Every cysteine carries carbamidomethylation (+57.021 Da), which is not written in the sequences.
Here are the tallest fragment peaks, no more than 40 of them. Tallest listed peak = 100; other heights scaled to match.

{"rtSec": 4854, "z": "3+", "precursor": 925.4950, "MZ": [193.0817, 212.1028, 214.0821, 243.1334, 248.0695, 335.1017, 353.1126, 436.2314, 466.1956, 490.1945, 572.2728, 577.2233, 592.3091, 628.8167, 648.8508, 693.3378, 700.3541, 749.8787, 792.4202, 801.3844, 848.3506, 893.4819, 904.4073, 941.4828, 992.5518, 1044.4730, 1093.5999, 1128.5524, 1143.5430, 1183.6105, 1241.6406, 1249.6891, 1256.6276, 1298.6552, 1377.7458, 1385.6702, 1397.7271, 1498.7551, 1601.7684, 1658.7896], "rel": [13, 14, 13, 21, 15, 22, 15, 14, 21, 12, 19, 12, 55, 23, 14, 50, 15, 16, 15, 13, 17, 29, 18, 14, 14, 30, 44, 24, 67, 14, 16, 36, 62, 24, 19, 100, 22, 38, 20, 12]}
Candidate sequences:
  LDDVREALSEIGVQGVTVTEVKGFGR - fairly high, 90%
PTMs: none | Theoretical neutral mass: 2773.4610 Da | Backbone bonds with an ion: 9 of 25 | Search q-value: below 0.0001 | Order taken from the database: L1-E10, G15-V16, T19-K22, G23-R26
Assigned peaks: y4 = 436.2314; y8 = 893.4819; y9 = 992.5518; y10 = 1093.5999; b10 = 1128.5524; b11 = 1241.6406; y12 = 1249.6891; b12 = 1298.6552; y13 = 1377.7458; b13 = 1397.7271

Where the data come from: The protease here was trypsin. Acquisition details: instrument Q Exactive HF-X, fragmentation HCD.